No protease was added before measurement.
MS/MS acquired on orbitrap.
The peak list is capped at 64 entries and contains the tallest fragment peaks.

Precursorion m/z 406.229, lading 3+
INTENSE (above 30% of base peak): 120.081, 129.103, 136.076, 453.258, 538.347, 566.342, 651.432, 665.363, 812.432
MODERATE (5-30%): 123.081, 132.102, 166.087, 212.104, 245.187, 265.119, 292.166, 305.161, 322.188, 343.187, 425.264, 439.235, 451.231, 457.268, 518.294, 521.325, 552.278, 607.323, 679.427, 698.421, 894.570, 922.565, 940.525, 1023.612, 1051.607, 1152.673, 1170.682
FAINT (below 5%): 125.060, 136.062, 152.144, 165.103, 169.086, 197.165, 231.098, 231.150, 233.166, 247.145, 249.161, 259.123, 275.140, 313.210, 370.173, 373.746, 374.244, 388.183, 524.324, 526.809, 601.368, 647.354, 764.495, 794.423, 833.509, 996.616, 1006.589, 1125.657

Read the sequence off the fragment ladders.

The precursor sits at m/z 406.229 with charge 3+, so the neutral mass is 1215.665 Da.

From the C-terminus, the y series, with water plus one proton (19.018) as its origin:
y1 166.087: +147.069 = F
y2 322.188: +156.101 = R
y3 451.231: +129.043 = E
y4 552.278: +101.047 = T
y5 665.363: +113.085 = L/I
y6 812.432: +147.069 = F
y7 940.525: +128.093 = K
Gap from the last y ion to MH+: 276.15 = a mass that would fit L/I + Y

So far the sequence reads <gap 276.15>KFLTERF, with masses in place of the unread parts. L is written for L/I.

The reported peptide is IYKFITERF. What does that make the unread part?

276.15: IY, 276.147 by calculation
The peptide's calculated mass is 1215.665 Da.

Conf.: high
Identified fragments: 120.08: Imm-F, 136.08: Imm-Y, 166.09: y1, 249.16: a2, 305.16: y2-NH3, 322.19: y2, 439.24: int. YKF, 451.23: y3, 552.28: y4, 647.35: y5-H2O, 665.36: y5, 794.42: y6-H2O, 812.43: y6, 940.53: y7